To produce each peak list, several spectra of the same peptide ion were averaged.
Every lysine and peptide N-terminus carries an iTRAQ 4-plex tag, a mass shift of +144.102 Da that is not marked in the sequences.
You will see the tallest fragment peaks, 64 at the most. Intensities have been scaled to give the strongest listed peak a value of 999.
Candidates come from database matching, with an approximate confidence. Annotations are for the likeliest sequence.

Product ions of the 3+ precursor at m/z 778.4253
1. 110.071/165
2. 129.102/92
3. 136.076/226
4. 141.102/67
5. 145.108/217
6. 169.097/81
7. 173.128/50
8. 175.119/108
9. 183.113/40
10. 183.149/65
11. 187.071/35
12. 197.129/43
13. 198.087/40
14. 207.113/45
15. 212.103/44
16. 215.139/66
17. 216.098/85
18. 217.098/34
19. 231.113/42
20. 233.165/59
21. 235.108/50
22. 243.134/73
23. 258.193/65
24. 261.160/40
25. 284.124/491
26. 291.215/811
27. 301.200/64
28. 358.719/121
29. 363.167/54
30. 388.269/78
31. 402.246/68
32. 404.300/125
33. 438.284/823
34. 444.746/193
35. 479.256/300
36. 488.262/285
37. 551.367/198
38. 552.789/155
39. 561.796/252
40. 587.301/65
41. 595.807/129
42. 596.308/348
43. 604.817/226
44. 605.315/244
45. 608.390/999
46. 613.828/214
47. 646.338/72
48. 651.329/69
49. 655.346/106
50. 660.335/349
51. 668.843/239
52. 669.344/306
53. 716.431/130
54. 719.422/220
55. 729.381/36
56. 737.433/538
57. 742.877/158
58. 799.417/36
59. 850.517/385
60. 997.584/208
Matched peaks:
y1	291.215
y2	438.284
y3	551.367
y4	608.390
y5	737.433
y6	850.517
y7	997.584
b4	716.431
b4++	358.719
b9++	604.817
b10++	668.843
y5-H2O	719.422
b7-NH3++	479.256
b8-NH3++	552.789
b9-H2O++	595.807
b9-NH3++	596.308
b10-NH3++	660.335
internal EG	187.071
internal SQ-H2O	198.087
internal SF-CO	207.113
internal LE-CO	215.139
internal SQ	216.098
internal SF-H2O	217.098
internal FL-CO	233.165
internal SF	235.108
internal LE	243.134
internal FL	261.160
internal FSQ	363.167
cleaved tag	145.108
b9++ isotope	605.315
b10++ isotope	669.344
Peptide candidates:
#1 KANNNGSFSQFLEGLFK | almost certain
Formula: C98[13C]9H165N26[15N]3O29 | Share of listed intensity explained: 69%

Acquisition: The sample is from Plasmodium falciparum. These are HCD spectra.